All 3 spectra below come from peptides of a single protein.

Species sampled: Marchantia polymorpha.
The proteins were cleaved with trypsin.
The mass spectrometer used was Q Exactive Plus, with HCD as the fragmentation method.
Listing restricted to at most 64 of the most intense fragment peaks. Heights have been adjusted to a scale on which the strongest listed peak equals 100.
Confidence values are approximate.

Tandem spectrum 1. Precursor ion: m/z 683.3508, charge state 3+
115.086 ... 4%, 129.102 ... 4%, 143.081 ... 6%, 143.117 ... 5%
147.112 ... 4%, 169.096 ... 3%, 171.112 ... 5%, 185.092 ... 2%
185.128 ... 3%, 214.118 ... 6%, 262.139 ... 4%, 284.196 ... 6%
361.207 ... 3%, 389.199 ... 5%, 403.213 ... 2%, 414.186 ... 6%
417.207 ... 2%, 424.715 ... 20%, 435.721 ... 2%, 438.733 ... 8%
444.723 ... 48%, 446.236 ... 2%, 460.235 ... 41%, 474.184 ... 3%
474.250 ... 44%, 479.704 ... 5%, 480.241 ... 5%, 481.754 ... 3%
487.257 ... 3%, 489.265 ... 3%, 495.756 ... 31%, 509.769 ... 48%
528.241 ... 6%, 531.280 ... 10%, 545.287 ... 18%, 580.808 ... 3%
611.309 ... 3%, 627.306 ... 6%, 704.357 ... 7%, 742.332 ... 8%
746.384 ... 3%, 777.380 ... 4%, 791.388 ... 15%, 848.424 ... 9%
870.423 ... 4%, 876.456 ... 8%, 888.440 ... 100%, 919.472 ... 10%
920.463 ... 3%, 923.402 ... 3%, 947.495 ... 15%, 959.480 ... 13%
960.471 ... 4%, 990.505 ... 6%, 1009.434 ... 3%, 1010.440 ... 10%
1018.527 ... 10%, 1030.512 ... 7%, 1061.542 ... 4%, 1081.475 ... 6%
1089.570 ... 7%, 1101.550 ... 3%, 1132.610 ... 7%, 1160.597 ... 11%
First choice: VPEREPPAAAAAPSSQQVDK (confidence 0.99)
Peak assignments: 147.11 = y1, 262.14 = y2, 361.21 = y3, 489.27 = y4, 704.36 = y6, 791.39 = y7, 888.44 = y8, 444.72 = y8 2+, 959.48 = y9, 480.24 = y9 2+, 1030.51 = y10, 1101.55 = y11, 611.31 = b5, 403.21 = b7 2+, 876.46 = b8, 438.73 = b8 2+, 947.50 = b9, 474.25 = b9 2+, 1018.53 = b10, 509.77 = b10 2+, 1089.57 = b11, 545.29 = b11 2+, 1160.60 = b12, 580.81 = b12 2+, 129.10 = y1-H2O, 870.42 = y8-H2O, 435.72 = y8-H2O 2+, 1132.61 = a12, 115.09 = int. AA-CO, 143.08 = int. AA, 169.10 = int. PA, 185.09 = int. PS, 214.12 = int. AAA, 528.24 = int. PSSQQ, 627.31 = int. PSSQQV

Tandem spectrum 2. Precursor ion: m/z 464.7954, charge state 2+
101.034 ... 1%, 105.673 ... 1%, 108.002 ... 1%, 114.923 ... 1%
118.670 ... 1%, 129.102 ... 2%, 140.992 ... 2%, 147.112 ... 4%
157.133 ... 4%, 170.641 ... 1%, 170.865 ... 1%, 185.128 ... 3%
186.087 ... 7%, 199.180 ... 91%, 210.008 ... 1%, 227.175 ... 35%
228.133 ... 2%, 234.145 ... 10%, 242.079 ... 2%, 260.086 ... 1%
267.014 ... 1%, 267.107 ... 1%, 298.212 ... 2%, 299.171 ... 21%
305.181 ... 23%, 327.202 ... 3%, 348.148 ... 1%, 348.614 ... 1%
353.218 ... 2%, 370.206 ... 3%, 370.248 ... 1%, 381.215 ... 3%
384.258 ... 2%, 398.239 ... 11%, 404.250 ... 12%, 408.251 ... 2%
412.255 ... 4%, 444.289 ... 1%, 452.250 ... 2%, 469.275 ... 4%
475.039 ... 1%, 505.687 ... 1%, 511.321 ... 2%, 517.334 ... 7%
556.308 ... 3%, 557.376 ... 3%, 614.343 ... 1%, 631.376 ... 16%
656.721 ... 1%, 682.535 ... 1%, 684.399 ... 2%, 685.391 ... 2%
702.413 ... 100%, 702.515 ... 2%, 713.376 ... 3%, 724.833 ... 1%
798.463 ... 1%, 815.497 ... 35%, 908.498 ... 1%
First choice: ILANLVASK (confidence 0.99)
Peak assignments: 147.11 = y1, 234.15 = y2, 305.18 = y3, 404.25 = y4, 517.33 = y5, 631.38 = y6, 702.41 = y7, 815.50 = y8, 408.25 = y8 2+, 227.18 = b2, 298.21 = b3, 412.26 = b4, 129.10 = y1-H2O, 684.40 = y7-H2O, 685.39 = y7-NH3, 798.46 = y8-NH3, 199.18 = a2, 384.26 = a4, 157.13 = int. LA-CO, 185.13 = int. LA, 186.09 = int. AN, 228.13 = int. NL, 299.17 = int. LAN, 327.20 = int. NLV, 398.24 = int. ANLV

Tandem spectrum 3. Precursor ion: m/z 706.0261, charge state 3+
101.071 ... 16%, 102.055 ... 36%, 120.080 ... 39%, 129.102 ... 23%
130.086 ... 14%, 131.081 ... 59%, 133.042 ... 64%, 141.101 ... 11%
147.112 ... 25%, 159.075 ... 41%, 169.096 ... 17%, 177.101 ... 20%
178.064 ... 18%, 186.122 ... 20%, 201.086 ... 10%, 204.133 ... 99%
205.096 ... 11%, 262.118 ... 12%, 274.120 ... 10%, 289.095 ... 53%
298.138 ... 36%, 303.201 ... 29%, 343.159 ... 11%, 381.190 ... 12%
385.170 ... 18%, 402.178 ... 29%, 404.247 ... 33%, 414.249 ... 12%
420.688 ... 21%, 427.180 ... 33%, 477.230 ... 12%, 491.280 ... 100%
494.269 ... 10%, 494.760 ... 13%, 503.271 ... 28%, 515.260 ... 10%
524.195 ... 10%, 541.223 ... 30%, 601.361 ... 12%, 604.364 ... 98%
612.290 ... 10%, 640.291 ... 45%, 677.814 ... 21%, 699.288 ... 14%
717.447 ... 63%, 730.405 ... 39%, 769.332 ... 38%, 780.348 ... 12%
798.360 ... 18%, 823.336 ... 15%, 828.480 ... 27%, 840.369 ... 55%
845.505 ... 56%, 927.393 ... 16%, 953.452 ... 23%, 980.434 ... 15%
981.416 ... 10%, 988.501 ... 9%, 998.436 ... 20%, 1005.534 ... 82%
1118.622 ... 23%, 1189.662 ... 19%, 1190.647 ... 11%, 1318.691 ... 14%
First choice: SAPAEENVEALC(cam)QLLSTVGK (confidence 0.99)
Peak assignments: 147.11 = y1, 204.13 = y2, 303.20 = y3, 404.25 = y4, 491.28 = y5, 604.36 = y6, 717.45 = y7, 845.51 = y8, 1005.53 = y9, 503.27 = y9 2+, 1118.62 = y10, 1189.66 = y11, 1318.69 = y12, 159.08 = b2, 699.29 = b7, 798.36 = b8, 927.39 = b9, 998.44 = b10, 129.10 = y1-H2O, 130.09 = y1-NH3, 186.12 = y2-H2O, 828.48 = y8-NH3, 414.25 = y8-H2O 2+, 988.50 = y9-NH3, 494.27 = y9-H2O 2+, 494.76 = y9-NH3 2+, 780.35 = b8-H2O, 980.43 = b10-H2O, 981.42 = b10-NH3, 131.08 = a2, 141.10 = int. AP-CO, 169.10 = int. AP, 201.09 = int. AE, 274.12 = int. LC(cam), 289.10 = int. C(cam)Q, 298.14 = int. PAE, 343.16 = int. ENV, 402.18 = int. LC(cam)Q, 427.18 = int. PAEE, 515.26 = int. LC(cam)QL, 541.22 = int. PAEEN, 640.29 = int. PAEENV, 101.07 = imm. Q, 102.06 = imm. E, 133.04 = imm. C(cam)

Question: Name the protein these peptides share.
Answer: MI domain-containing protein (AXG93_960s1220, A0A176VG49).

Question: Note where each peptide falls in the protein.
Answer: SAPAEENVEALCQLLSTVGK (406-425), VPEREPPAAAAAPSSQQVDK (658-677), ILANLVASK (779-787).

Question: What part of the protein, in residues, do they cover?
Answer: Coverage: 49 of 890 residues, 6%.